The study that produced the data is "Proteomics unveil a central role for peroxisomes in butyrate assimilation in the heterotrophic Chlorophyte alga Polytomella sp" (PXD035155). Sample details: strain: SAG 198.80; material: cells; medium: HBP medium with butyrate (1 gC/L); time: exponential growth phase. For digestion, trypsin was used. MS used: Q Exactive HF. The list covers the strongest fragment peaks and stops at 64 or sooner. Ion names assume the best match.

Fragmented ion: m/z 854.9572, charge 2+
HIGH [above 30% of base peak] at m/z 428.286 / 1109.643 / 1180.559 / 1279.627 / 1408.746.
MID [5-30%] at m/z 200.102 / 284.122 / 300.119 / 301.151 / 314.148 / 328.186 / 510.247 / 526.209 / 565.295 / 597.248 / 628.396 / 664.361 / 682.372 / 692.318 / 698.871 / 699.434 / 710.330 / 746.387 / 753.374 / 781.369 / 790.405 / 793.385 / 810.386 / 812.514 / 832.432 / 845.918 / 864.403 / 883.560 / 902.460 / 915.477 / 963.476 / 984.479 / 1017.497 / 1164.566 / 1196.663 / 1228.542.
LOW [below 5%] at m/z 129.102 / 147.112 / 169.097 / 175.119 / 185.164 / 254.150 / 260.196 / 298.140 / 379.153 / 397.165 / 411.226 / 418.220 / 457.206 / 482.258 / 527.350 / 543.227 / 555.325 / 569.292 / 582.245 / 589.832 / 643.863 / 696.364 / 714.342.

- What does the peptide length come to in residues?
  Length: 17 residues.

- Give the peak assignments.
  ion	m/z
y1	147.11
y2	260.20
y4	428.29
y5	527.35
y6	628.40
y7	699.43
y8	812.51
y9	883.56
y11	1109.64
y11 2+	555.33
y12	1196.66
y14	1408.75
b2	200.10
b3	301.15
y1-H2O	129.10
y12-H2O 2+	589.83
y14-NH3 2+	696.36
y15-H2O 2+	746.39
b3-NH3	284.12
b6-H2O	582.25
b12-H2O	1164.57
PEA internal	298.14
PDS internal	300.12
PEALA internal	482.26
PDSPE internal	526.21
PDSPEA internal	597.25

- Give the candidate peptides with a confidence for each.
  QATPDSPEALATVPALK (prob. 99%)

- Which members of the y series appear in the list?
  y1, y2, y4, y5, y6, y7, y8, y9, y11, y12 and y14.

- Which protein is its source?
  Peptidase M16C associated domain-containing protein (PPAR00522_LOCUS9096, A0A7S0UVG3, Polytomella parva), residues 707 to 723.

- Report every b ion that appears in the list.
  b2 and b3.

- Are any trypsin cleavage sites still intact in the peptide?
  Zero missed sites.